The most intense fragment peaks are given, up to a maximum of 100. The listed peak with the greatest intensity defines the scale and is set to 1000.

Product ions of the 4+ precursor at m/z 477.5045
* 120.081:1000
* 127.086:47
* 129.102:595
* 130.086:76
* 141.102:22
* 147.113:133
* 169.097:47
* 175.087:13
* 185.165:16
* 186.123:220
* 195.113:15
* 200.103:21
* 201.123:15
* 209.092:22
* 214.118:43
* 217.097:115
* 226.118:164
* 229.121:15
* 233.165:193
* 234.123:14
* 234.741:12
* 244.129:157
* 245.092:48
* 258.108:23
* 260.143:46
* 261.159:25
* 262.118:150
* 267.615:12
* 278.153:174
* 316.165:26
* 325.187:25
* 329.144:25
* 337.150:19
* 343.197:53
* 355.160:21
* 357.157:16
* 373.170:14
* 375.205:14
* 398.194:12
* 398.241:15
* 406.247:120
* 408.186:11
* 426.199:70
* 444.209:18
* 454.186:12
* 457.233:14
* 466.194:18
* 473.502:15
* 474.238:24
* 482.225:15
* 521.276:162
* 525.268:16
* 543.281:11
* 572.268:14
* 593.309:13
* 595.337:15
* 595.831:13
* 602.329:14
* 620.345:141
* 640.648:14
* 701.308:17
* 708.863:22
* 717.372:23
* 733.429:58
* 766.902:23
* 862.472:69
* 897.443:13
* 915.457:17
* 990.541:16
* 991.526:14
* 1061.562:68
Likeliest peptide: IFNVEDKAQEIVDKMK [very high, 99%]
Modified residues: none; Calculated mass: 1905.9870 Da; Error: +1.0 ppm; Explained intensity: 81%; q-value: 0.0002; Protein's organism: Treponema denticola
Peak labels:
120.08  Imm-F
129.10  y(1)-H2O
130.09  y(1)-NH3
147.11  y(1)
186.12  int. NV-CO
195.11  y(3)-NH3 2+
200.10  int. AQ
201.12  int. VE-CO
214.12  int. NV
229.12  int. VE
233.17  a(2)
234.12  int. FN-CO
244.13  int. DK
258.11  int. QE
260.14  y(2)-H2O
261.16  b(2)
262.12  int. FN
278.15  y(2)
329.14  int. AQE
343.20  int. VDK
355.16  int. EDK-H2O
373.17  int. EDK
375.21  b(3)
406.25  y(3)
444.21  int. EDKA
457.23  int. EIVD
474.24  int. VDKM
521.28  y(4)
595.34  y(10) 2+
602.33  y(5)-H2O
620.35  y(5)
701.31  b(6)-NH3
708.86  y(12)-NH3 2+
717.37  y(12) 2+
733.43  y(6)
766.90  y(13) 2+
862.47  y(7)
990.54  y(8)
1061.56  y(9)

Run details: Source species: Treponema denticola ATCC 35405. Conditions of this sample: strain: ATCC 35405. Digestion protease: trypsin. The mass spectrometer was Q Exactive.